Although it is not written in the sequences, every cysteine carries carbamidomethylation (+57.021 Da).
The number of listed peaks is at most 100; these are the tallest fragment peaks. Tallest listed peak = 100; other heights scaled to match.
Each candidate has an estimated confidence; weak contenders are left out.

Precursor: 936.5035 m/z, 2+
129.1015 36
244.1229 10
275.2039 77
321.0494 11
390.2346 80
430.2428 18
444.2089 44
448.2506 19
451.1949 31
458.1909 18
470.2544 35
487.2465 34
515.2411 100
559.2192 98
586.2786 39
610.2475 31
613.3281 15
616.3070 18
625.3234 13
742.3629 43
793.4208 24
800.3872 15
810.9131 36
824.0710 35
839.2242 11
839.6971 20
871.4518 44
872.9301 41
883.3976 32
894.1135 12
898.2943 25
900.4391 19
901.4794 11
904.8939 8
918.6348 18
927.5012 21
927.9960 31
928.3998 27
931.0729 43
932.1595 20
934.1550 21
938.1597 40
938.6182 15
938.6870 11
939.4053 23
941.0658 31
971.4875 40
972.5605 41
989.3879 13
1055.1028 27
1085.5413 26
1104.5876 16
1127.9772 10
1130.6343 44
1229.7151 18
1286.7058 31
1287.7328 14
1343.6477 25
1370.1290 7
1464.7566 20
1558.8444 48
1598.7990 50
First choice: KDAEAAGVGTPLSTAIDKK, probable, 90%
Formula: C80H138N22O29; Precursor error: -4.0 ppm; Matched intensity: 41%; Bond coverage: 9 of 18; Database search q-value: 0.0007; From protein: Cylicin N-terminal domain-containing protein (LOC100062681, A0A3Q2IFN4); Taxon: Equus caballus
Peak identities:
- 129.1015: y1-H2O
- 244.1229: b2
- 275.2039: y2
- 390.2346: y3
- 444.2089: b4
- 470.2544: internal PLSTA
- 487.2465: a5
- 515.2411: b5
- 586.2786: b6
- 742.3629: b8
- 883.3976: b10-NH3
- 900.4391: b10
- 927.5012: precursor-H2O++
- 927.9960: precursor-NH3++
- 972.5605: y9
- 1130.6343: y11
- 1229.7151: y12
- 1286.7058: y13
- 1464.7566: b16-H2O

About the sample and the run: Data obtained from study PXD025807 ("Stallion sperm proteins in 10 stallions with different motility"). organism=Equus caballus. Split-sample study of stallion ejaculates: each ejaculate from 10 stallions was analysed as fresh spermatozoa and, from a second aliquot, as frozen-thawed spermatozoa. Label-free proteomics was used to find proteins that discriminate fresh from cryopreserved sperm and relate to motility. Sample conditions: material: spermatozoa; method: reversed-phase UHPLC, positive ESI, Q-TOF, auto MS/MS, label-free. Digestion: trypsin. The data were collected using CID fragmentation.